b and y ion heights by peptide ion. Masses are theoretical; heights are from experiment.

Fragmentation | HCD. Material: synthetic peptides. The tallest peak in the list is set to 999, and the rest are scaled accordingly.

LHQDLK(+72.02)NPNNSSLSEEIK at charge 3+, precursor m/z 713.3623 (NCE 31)
147.113 999 y1
251.150 756 b2
260.197 686 y2
303.161 31 y5^2
379.209 248 b3
389.239 63 y3
404.222 17 b6^2
461.243 110 b7^2
494.236 662 b4
518.282 134 y4
566.791 72 b9^2
605.314 700 y5
609.304 436 y11^2
666.326 266 y12^2
667.328 198 b11^2
718.398 107 y6
766.384 82 y13^2
805.430 349 y7
807.436 375 b6
892.462 502 y8
921.479 733 b7
1006.505 301 y9
1120.548 201 y10
1217.601 214 y11
1331.644 43 y12

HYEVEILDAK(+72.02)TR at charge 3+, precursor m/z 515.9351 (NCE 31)
175.119 218 y1
238.645 4 y3^2
274.164 55 y4^2
276.167 141 y2
301.130 245 b2
329.645 14 b5^2
331.677 16 y5^2
386.187 42 b6^2
388.219 18 y6^2
430.172 138 b3
444.761 4 y7^2
476.283 201 y3
500.243 3 b8^2
509.282 6 y8^2
529.241 224 b4
547.320 427 y4
658.283 678 b5
662.347 999 y5
686.343 7 b11^2
771.367 357 b6
775.431 285 y6
884.451 20 b7
888.515 24 y7
999.478 21 b8
1070.515 2 b9
1116.626 5 y9

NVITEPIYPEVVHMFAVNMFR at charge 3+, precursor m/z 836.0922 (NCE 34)
175.119 260 y1
214.119 847 b2
327.203 239 b3
428.250 106 b4
576.776 95 y9^2
788.892 379 y13^2
870.423 353 y14^2
884.445 274 y7
885.450 82 b15^2
975.492 236 y16^2
1015.485 221 y8
1152.544 523 y9
1251.613 275 y10
1350.681 124 y11
1479.724 67 y12
1576.776 999 y13
1739.840 162 y14

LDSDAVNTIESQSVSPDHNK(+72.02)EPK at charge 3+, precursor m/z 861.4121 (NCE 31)
147.113 991 y1
187.108 70 y3^2
229.118 999 b2
244.166 828 y2
287.166 48 y4^2
316.150 288 b3
344.187 68 y5^2
412.717 41 y6^2
431.177 376 b4
470.230 295 y7^2
502.214 337 b5
518.757 84 y8^2
562.273 68 y9^2
601.283 116 b6
611.807 50 y10^2
655.323 109 y11^2
687.367 324 y5
715.326 88 b7
762.868 128 y13^2
824.426 188 y6
827.389 296 y14^2
883.931 363 y15^2
934.455 205 y16^2
939.453 62 y7
991.477 518 y17^2
1036.506 137 y8
1041.011 169 y18^2
1058.500 46 b10
1076.529 83 y19^2
1123.538 260 y9
1134.043 58 y20^2
1145.532 48 b11
1309.638 77 y11
1524.729 32 y13
1653.771 68 y14

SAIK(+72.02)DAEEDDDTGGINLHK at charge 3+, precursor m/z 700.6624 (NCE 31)
147.113 901 y1
159.076 675 b2
284.172 249 y2
369.716 125 y7^2
397.256 90 y3
472.277 229 b4
511.299 566 y4
516.230 376 b9^2
592.781 143 y11^2
624.383 78 y5
657.302 217 y12^2
681.404 301 y6
738.426 539 y7
757.342 241 y14^2
787.383 63 b7
814.855 331 y15^2
839.473 344 y8
914.913 999 y16^2
916.426 64 b8
954.500 602 y9
971.455 342 y17^2
1031.453 31 b9
1069.527 106 y10
1146.480 78 b10
1184.554 370 y11
1313.597 170 y12
1442.639 127 y13

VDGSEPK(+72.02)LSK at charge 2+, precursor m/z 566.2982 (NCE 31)
147.113 534 y1
215.103 999 b2
234.145 196 y2
272.124 107 b3
322.703 53 y5^2
347.229 222 y3
359.156 79 b4
387.224 5 y6^2
459.251 15 y8^2
547.345 30 y4
644.398 779 y5
773.440 118 y6
898.452 13 b8
917.494 336 y8
1032.521 125 y9

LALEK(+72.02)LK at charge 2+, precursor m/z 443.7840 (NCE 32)
147.113 84 y1
185.128 591 b2
260.197 101 y2
295.181 2 y4^2
298.213 39 b3
351.723 99 y5^2
387.242 3 y6^2
427.255 21 b4
460.313 217 y3
589.356 394 y4
627.371 31 b5
702.440 999 y5
740.455 6 b6
773.477 608 y6

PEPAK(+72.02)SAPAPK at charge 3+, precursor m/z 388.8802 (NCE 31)
147.113 254 y1
206.631 118 y4^2
227.103 181 b2
242.150 38 y5^2
244.166 631 y2
298.158 78 b5^2
315.203 51 y3
324.155 51 b3
341.674 42 b6^2
377.193 21 b7^2
385.724 12 y7^2
395.193 94 b4
412.255 999 y4
469.769 16 y9^2
483.293 81 y5
534.290 4 y10^2
570.325 220 y6
595.309 64 b5
682.341 82 b6
753.378 34 b7
770.441 5 y7
841.478 3 y8

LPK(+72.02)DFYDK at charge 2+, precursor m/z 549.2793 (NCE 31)
147.113 187 y1
211.144 117 b2
262.140 116 y2
411.260 53 b3
425.203 44 y3
444.211 42 y6^2
492.737 999 y7^2
526.287 41 b4
572.271 71 y4
673.356 20 b5
687.298 97 y5
836.419 5 b6
887.415 201 y6
951.446 21 b7
984.467 173 y7

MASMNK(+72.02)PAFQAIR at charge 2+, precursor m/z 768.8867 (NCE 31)
175.119 198 y1
203.085 81 b2
288.203 37 y2
290.117 88 b3
359.240 41 y3
401.732 22 y7^2
487.299 34 y4
501.790 7 y8^2
535.200 51 b5
624.332 10 y10^2
625.289 2 b11^2
634.367 63 y5
703.366 4 y12^2
705.404 88 y6
735.316 87 b6
802.457 999 y7
832.369 9 b7
1002.573 152 y8
1116.616 176 y9
1247.656 12 y10
1334.688 38 y11
1405.726 13 y12

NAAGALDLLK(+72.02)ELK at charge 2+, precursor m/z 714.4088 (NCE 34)
147.113 212 y1
186.087 999 b2
257.124 448 b3
260.197 129 y2
314.146 239 b4
385.183 126 b5
389.239 206 y3
498.267 30 b6
589.356 537 y4
613.294 59 b7
702.440 320 y5
815.524 402 y6
930.551 835 y7
1043.635 596 y8
1114.672 226 y9
1171.693 970 y10
1242.730 586 y11

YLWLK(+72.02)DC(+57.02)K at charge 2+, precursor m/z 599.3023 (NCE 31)
147.113 550 y1
277.155 999 b2
446.234 65 b6^2
463.234 211 b3
517.771 17 y7^2
576.318 151 b4
622.286 8 y4
891.461 7 b6
1051.492 97 b7

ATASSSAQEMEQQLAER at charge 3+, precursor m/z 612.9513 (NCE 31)
173.092 586 b2
175.119 566 y1
244.129 137 b3
244.645 35 y4^2
304.162 372 y2
308.674 6 y5^2
331.161 114 b4
372.704 52 y6^2
375.199 999 y3
418.193 80 b5
437.225 44 y7^2
488.283 771 y4
502.745 55 y8^2
505.225 48 b6
567.266 5 y9^2
576.262 125 b7
616.341 954 y5
631.296 39 y10^2
704.321 168 b8
710.330 76 y12^2
744.400 734 y6
753.846 12 y13^2
832.881 26 y15^2
833.364 329 b9
873.442 682 y7
964.404 68 b10
1004.483 342 y8
1093.447 42 b11
1133.526 249 y9
1221.505 19 b12
1261.584 46 y10
1332.621 18 y11
1419.653 14 y12